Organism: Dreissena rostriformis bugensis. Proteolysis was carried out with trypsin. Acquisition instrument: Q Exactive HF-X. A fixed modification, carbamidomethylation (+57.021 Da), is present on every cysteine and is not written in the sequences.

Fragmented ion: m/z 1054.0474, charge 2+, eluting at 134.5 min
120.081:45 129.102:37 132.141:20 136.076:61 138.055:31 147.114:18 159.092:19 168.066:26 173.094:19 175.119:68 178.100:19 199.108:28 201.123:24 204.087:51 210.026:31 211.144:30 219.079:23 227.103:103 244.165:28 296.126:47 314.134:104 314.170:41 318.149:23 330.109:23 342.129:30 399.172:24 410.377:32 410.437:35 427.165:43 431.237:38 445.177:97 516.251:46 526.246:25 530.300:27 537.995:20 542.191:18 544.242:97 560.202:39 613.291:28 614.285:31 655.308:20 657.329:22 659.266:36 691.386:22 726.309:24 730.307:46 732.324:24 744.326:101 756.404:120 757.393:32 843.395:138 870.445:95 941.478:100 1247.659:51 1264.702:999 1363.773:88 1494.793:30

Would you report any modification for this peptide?
None.

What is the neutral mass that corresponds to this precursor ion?
2106.080 Da, obtained as 2 × (m/z − 1.00728).

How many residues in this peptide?
19 amino acid residues.

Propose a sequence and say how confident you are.
1. ALDPESMVPILANPEVQQR [99%]

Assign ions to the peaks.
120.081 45 ?
129.102 37 ?
132.141 20 ?
136.076 61 ?
138.055 31 ?
147.114 18 ?
159.092 19 ?
168.066 26 ?
173.094 19 ?
175.119 68 y1
178.100 19 ?
199.108 28 PE-CO internal
201.123 24 ?
204.087 51 ?
210.026 31 ?
211.144 30 PI internal
219.079 23 SM internal
227.103 103 PE internal
244.165 28 ?
296.126 47 PES-H2O internal
314.134 104 PES internal
314.170 41 ?
318.149 23 SMV internal
330.109 23 ?
342.129 30 DPE internal
399.172 24 ?
410.377 32 ?
410.437 35 ?
427.165 43 ?
431.237 38 y3
445.177 97 PESM internal
516.251 46 ?
526.246 25 b5
530.300 27 y4
537.995 20 ?
542.191 18 ?
544.242 97 PESMV internal
560.202 39 ?
613.291 28 b6
614.285 31 ?
655.308 20 ?
657.329 22 ?
659.266 36 ?
691.386 22 ?
726.309 24 b7-H2O
730.307 46 ?
732.324 24 ?
744.326 101 b7
756.404 120 y6
757.393 32 ?
843.395 138 b8
870.445 95 y7
941.478 100 y8
1247.659 51 y11-NH3
1264.702 999 y11
1363.773 88 y12
1494.793 30 y13

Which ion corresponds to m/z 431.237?
m/z: 431.237 | Ion: y3 | Description: the last 3 residues (QQR), charge 1+

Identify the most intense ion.
The identity of the m/z 1264.702 peak is y11: the last 11 residues (PILANPEVQQR), charge 1+.

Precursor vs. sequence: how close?
Referenced to the computed m/z of 1054.0462, the error is +1.1 ppm.